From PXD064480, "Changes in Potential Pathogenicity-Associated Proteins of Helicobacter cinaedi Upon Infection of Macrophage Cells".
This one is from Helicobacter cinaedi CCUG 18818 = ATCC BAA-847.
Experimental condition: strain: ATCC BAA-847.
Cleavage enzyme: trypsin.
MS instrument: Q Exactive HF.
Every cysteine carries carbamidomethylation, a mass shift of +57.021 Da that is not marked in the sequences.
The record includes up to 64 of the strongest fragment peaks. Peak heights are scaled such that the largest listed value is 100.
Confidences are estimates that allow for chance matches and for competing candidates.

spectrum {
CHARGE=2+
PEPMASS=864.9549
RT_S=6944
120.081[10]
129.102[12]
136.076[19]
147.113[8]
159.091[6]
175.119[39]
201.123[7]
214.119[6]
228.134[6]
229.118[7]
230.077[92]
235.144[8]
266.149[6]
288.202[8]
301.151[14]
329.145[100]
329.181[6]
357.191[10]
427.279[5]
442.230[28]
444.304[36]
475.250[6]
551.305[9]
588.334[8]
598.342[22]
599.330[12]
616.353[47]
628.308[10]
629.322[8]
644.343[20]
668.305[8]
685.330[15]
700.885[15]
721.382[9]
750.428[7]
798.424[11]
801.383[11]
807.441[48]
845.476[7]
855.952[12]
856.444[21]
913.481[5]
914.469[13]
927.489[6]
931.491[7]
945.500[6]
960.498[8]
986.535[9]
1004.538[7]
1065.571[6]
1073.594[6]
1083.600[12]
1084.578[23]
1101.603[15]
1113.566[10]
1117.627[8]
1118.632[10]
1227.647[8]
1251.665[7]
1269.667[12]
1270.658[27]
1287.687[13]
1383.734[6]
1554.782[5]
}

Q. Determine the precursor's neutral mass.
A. 1727.895 Da; that is (m/z − 1.00728) times 2.

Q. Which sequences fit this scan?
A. DNVIWGILSDGDLRR [99%]

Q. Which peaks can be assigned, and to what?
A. imm(W) = 159.091, y1 = 175.119, int LS = 201.123, int NV = 214.119, int DL = 229.118, b2 = 230.077, a3 = 301.151, b3 = 329.145, int IWG = 357.191, y3-NH3 = 427.279, b4 = 442.230, y3 = 444.304, y10++ = 551.305, y5-H2O = 598.342, y5-NH3 = 599.330, y5 = 616.353, b5 = 628.308, y11++ = 644.343, b6-NH3 = 668.305, b6 = 685.330, y12++ = 700.885, y7-NH3 = 801.383, y14++ = 807.441, precursor-H2O++ = 855.952, precursor-NH3++ = 856.444, y8-H2O = 913.481, y8-NH3 = 914.469, y8 = 931.491, y10-H2O = 1083.600, y10-NH3 = 1084.578, y10 = 1101.603, b10 = 1113.566, y11-H2O = 1269.667, y11-NH3 = 1270.658, y11 = 1287.687, y12-NH3 = 1383.734, b14 = 1554.782

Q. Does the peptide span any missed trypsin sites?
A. missed=1; after R14.

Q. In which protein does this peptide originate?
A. Arabinose 5-phosphate isomerase (kdsD, A0AAI8QHB8), residues 239 to 253.